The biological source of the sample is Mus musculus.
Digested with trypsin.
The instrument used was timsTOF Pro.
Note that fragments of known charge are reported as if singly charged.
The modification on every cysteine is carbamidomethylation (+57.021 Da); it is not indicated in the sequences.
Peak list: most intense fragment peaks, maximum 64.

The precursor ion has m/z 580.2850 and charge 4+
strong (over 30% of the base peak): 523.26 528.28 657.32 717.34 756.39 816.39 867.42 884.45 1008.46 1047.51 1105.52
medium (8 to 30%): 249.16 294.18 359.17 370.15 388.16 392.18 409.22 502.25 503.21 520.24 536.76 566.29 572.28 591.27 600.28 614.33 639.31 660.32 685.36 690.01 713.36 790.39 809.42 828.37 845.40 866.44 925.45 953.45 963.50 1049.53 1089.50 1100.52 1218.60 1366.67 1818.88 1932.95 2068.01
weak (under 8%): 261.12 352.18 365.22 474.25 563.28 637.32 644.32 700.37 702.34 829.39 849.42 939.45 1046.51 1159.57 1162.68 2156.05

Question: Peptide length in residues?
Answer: It has 19 residues.

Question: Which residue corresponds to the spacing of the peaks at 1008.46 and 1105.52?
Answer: A difference of 97.06 is observed; it matches proline (P), residue mass 97.05.

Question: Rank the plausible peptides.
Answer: YSHLLSDHFLPYQGHNSFR
Chance of being right: 99%

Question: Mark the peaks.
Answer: 359.17: y6++, 370.15: b3-H2O, 388.16: b3, 409.22: y3, 523.26: y4, 614.33: b5, 644.32: y16+++, 660.32: y5, 690.01: y17+++, 717.34: y6, 816.39: b7, 828.37: y7-NH3, 845.40: y7, 925.45: a8, 953.45: b8, 1008.46: y8, 1100.52: b9, 1105.52: y9, 1218.60: y10, 2068.01: y17

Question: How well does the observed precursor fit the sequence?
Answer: From the calculated m/z, 580.2830, an error of +3.5 ppm follows.

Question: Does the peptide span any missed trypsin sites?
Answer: Count: 0.